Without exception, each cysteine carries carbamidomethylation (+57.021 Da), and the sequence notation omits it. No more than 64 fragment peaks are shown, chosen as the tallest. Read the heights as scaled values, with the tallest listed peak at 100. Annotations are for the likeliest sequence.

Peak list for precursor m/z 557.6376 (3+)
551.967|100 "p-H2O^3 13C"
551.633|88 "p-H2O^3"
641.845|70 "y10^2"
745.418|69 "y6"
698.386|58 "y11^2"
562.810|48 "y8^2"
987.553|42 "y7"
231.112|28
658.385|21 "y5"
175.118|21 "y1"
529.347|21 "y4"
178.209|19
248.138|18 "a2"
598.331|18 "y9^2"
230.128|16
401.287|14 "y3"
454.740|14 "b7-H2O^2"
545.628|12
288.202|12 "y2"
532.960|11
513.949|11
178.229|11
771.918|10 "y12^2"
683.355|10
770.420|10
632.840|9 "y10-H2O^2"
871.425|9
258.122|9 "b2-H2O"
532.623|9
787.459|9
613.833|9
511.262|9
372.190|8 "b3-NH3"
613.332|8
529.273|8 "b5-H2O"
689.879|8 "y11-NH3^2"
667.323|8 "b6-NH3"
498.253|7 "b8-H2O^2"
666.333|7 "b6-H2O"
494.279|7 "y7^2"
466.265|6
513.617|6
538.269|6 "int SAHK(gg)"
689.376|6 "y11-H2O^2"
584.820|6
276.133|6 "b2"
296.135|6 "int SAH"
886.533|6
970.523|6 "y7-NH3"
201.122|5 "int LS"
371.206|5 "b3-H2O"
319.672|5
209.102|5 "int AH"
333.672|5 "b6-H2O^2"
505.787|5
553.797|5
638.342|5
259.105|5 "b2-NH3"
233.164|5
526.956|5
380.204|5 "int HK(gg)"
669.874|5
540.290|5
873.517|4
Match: QFLSAHK(gg)SEQLLR, 99%
Theoretical neutral mass: 1669.8900 Da
Bond coverage: 12 of 12
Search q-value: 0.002
Protein: E3 ubiquitin-protein ligase RNF213 (RNF213, Q63HN8)
Taxon: Homo sapiens
Observed mass: 1669.891 Da
Termini: one end was not made by the enzyme
Order not fixed by the main ion series: none

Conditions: Sample organism: Homo sapiens. Sample conditions: strain: HEK293T; material: cells; genotype: mysterin RZ finger mutant (H4509A) overexpression; extract: K-ε-GG ubiquitin remnant peptide enrichment. The protease used was trypsin. Instrument and fragmentation method: Orbitrap Fusion Lumos, HCD.